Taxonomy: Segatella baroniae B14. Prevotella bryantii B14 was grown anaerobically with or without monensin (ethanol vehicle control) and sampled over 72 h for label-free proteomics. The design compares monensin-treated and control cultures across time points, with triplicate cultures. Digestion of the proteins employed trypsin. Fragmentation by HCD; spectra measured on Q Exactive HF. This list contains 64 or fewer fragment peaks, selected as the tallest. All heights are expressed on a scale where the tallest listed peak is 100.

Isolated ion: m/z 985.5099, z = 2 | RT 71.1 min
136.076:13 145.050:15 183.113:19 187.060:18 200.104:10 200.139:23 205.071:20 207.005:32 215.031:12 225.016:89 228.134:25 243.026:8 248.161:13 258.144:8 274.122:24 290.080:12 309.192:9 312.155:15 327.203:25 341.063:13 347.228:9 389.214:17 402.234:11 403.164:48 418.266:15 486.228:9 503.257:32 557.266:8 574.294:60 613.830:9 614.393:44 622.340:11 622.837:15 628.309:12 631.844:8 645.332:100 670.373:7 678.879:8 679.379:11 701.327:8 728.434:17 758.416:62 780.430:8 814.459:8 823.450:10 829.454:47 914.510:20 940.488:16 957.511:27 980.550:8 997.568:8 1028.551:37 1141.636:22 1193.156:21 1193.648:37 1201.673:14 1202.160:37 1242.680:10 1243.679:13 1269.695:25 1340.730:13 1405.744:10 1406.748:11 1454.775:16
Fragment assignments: 200.104 [int(AGA)], 248.161 [y2], 274.122 [b2], 347.228 [y3], 403.164 [b3], 418.266 [y4], 614.393 [y6], 701.327 [b6], 728.434 [y7], 914.510 [y8], 1141.636 [y10], 1269.695 [y12], 1340.730 [y13], 1454.775 [y14]
Possible identities: {"LC[+57.0215]EINAGANIWNPVAVTK": 0.95}
Formula: C87H140N24O26S | Monoisotopic mass: 1969.0091 Da | Precursor mass error: -2.0 ppm | Matched intensity: 21% | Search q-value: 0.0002 | Source protein: Outer membrane protein (PBR_0606, D8DZK0) | Species: Segatella baroniae | Neutral mass: 1969.005 Da | Order taken from the database: L1-C2, G7-A8, N9-I10, P13-V14, T17-K18